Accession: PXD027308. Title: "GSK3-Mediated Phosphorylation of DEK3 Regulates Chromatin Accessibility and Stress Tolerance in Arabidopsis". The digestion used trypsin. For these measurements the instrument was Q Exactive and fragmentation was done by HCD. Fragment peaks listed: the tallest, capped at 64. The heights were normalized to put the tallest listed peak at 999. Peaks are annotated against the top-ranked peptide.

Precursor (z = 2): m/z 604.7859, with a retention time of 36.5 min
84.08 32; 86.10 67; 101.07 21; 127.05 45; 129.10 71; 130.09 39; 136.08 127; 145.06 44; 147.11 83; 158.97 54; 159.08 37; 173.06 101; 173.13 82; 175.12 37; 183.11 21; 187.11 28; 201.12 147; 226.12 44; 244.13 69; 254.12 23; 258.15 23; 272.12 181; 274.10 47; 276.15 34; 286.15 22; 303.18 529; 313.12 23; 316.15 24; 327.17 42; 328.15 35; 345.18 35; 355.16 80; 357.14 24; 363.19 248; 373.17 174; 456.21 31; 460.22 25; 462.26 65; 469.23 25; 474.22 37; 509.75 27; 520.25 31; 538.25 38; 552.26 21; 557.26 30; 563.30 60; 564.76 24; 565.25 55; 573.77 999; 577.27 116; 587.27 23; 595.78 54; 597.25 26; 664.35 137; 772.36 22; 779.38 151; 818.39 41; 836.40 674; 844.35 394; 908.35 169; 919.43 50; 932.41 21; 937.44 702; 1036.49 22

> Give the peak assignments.
y1 +K at 147.11, y2 +E at 276.15, y3 +S at 363.19, y4 +V at 462.26, y5 +T at 563.30, y6 +T at 664.35, y7 +D at 779.38, y8 +G at 836.40, y9 +T at 937.44, y9^2 at 469.23, b2 +GD at 173.06, b3 +V at 272.12, b4 +T at 373.17, y1-NH3 at 130.09, y2-H2O at 258.15, y3-H2O at 345.18, y8-H2O at 818.39, y9-H2O at 919.43, y9-H2O^2 at 460.22, y10-H2O^2 at 509.75, b3-H2O at 254.12, b4-H2O at 355.16, a2 at 145.06, a3 at 244.13, parent-H2O^2 at 595.78, int VT-CO at 173.13, int VS at 187.11, int VT at 201.12, int TGD at 274.10, int DVT at 316.15

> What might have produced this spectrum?
GDVTGDTTVSEK
Assignment confidence: almost certain

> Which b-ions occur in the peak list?
b2, b3 and b4.

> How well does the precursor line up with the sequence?
Error in ppm: +0.3 (calculated m/z 604.7857).